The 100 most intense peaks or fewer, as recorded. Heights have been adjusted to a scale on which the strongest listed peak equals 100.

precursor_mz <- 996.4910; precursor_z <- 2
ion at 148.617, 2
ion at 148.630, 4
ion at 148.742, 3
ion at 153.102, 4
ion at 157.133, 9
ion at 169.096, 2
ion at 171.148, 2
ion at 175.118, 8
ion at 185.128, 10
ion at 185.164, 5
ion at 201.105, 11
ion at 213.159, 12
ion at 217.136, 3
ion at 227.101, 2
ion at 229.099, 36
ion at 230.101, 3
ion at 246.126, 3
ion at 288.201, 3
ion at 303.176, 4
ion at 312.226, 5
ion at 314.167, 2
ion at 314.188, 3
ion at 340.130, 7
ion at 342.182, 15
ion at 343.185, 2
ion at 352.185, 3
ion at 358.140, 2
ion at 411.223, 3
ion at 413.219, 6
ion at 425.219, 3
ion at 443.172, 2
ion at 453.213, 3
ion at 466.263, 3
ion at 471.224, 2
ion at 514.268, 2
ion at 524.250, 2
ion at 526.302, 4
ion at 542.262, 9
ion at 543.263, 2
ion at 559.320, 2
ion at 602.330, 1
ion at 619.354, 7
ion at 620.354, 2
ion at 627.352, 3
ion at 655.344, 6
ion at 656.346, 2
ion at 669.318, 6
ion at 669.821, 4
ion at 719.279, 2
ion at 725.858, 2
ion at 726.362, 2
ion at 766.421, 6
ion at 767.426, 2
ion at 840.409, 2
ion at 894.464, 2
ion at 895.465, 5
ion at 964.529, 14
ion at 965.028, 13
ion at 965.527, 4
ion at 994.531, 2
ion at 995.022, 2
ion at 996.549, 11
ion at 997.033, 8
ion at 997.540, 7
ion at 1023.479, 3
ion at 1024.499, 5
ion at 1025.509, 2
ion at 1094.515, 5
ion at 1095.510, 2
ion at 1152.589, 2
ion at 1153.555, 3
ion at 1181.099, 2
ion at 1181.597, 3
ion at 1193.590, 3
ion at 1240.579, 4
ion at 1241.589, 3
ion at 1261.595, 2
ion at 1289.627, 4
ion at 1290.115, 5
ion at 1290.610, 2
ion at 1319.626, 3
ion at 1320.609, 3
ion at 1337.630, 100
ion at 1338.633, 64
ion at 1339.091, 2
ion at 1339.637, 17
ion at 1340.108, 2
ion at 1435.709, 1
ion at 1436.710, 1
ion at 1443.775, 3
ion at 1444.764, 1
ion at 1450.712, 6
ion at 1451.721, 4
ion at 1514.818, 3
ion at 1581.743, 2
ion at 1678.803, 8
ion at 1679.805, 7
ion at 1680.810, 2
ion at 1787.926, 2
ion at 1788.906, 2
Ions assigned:
y_1 +R 175.118
y_2 +I 288.201
y_5 +PYA 619.354
y_6 +F 766.421
y_7 +E 895.465
y_8 +E 1024.499
y_9 +E 1153.555
y_10 +S 1240.579
y_11 +P 1337.630
y_11²⁺ 669.318
y_12 +I 1450.712
y_12²⁺ 725.858
y_13 +M 1581.743
y_14 +P 1678.803
b_2 +AL 185.128
b_3 +E 314.167
b_4 +P 411.223
b_5 +M 542.262
b_6 +I 655.344
y_5-NH3 602.330
y_11-H2O 1319.626
y_11-NH3 1320.609
b_5-H2O 524.250
a_2 157.133
a_5 514.268
a_6 627.352
PM-CO internal 201.105
EP internal 227.101
PM internal 229.099
EPM-H2O internal 340.130
PMI internal 342.182
EPM internal 358.140
PSEE internal 443.172
LEPM internal 471.224
PSEEEF internal 719.279
PM internal M+1 230.101
PMI internal M+1 343.185
b_5 M+1 543.263
y_5 M+1 620.354
b_6 M+1 656.346
y_11²⁺ M+1 669.821
y_12²⁺ M+1 726.362
y_6 M+1 767.426
y_8 M+1 1025.509
y_10 M+1 1241.589
y_11 M+1 1338.633
y_11 M+2 1339.637
y_12 M+1 1451.721
y_14 M+1 1679.805
y_14 M+2 1680.810
Sequences that fit:
  ALEPMIPSEEEFPYAIR - firm, 99%
Mods: none; Formula: C91H138N20O28S; Calculated mass: 1990.9710 Da; Intensity explained: 68%; Backbone bonds with an ion: 13 of 16; Measured neutral mass: 1990.967 Da; Residues whose order the peaks leave open: A1-L2, P13-A15

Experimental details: Sample: Moorella thermoacetica ATCC 39073. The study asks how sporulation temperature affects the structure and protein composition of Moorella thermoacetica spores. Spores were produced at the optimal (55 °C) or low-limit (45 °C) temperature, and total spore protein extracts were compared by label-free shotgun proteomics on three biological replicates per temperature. Conditions of this sample: strain: ATCC 39073; material: spores; treatment: sporulation at 55 °C; medium: meat liver agar; extract: total spore protein extract. The digestion used trypsin. Tandem mass spectra were obtained on Exactive Plus by means of HCD fragmentation.